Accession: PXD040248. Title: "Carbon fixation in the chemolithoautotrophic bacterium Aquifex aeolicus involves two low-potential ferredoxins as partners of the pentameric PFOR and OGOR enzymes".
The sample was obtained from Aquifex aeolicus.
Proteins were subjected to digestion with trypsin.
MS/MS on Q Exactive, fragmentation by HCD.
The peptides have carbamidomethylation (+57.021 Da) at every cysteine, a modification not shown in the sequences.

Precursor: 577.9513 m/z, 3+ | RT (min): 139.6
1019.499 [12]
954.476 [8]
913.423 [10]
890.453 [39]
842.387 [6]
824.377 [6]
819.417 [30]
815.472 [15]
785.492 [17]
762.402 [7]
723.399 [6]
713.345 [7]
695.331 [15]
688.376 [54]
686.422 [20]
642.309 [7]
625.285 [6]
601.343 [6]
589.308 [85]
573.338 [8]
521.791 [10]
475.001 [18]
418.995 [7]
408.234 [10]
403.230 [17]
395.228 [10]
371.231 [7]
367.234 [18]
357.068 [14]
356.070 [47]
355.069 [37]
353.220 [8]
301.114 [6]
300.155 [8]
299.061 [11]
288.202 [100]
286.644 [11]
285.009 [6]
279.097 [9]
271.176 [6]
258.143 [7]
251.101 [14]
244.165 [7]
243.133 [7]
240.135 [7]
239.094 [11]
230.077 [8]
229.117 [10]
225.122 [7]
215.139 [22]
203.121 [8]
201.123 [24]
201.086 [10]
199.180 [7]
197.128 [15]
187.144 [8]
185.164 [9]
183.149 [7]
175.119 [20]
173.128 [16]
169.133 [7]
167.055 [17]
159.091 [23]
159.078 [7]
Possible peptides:
1. ELGIDNAEAMVWDLR, very strong, 99%
Modifications: none
Mass error: +1.3 ppm
Share of listed intensity explained: 57%
Backbone bonds with an ion: 11 of 14
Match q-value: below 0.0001
Protein: N(4)-bis(aminopropyl)spermidine synthase (bpsA, O67635)
Residues: 199-213
Protein's organism: Aquifex aeolicus
Precursor neutral mass: 1730.832 Da
Order not fixed by the main ion series: E1-L2, I4-N6
Explained peaks:
  159.091 Imm-W
  175.119 y1
  201.086 internal AE
  201.123 internal ID-CO
  215.139 a2
  225.122 b2-H2O
  229.117 internal ID
  230.077 internal DN
  243.133 b2
  271.176 y2-NH3
  286.644 y4-NH3^2
  288.202 y2
  300.155 b3
  301.114 internal DNA
  395.228 b4-H2O
  403.230 y3
  589.308 y4
  625.285 b6-NH3
  642.309 b6
  688.376 y5
  695.331 b7-H2O
  713.345 b7
  819.417 y6
  824.377 b8-H2O
  842.387 b8
  890.453 y7
  913.423 b9
  1019.499 y8